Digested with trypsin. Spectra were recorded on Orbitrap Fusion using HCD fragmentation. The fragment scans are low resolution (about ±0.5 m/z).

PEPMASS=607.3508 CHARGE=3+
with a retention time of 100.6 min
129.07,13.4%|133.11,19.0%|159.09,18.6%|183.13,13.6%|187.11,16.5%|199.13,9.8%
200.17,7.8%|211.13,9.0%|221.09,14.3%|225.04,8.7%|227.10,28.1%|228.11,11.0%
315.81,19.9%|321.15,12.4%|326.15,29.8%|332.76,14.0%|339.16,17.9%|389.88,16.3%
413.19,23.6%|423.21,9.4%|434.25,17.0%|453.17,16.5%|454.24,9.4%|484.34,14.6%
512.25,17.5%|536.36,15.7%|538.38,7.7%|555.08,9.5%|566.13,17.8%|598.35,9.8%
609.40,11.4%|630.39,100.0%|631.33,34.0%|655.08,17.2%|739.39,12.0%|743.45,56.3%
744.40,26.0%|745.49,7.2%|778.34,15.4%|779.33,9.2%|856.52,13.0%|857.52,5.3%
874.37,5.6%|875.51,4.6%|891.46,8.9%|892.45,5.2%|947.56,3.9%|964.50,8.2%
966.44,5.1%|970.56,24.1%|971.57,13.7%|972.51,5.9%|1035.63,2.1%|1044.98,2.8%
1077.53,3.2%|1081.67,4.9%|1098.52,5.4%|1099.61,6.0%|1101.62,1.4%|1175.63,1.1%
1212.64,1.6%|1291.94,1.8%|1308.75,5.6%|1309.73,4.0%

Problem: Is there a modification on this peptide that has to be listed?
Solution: No modifications to list.

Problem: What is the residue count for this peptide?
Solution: 17 amino acid residues.

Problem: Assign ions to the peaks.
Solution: y1-H2O at 129.07, a2 at 159.09, b2 at 187.11, y6 2+ at 315.81, y3 at 321.15, b4 at 413.19, y4 at 434.25, b5 at 512.25, b6 at 609.40, y6 at 630.39, y6 13C at 631.33, y12 2+ at 655.08, y7 at 743.45, y7 13C at 744.40, y8 at 856.52, y8 13C at 857.52, b9-NH3 at 947.56, b9 at 964.50, y9 at 970.56, y9 13C at 971.57, b10 at 1077.53, y10-NH3 at 1081.67, y10 at 1098.52, y12 at 1308.75, y12 13C at 1309.73

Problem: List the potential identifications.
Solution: VSPEVPLQNILPVICAK (prob. 0.99)

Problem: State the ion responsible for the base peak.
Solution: m/z 630.39, ion y6, the last 6 residues (PVICAK), charge 1+.

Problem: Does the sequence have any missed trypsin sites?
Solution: No missed cleavages.

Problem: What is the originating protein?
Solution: Protein cordon-bleu (Cobl, Q5NBX1), residues 171 to 187.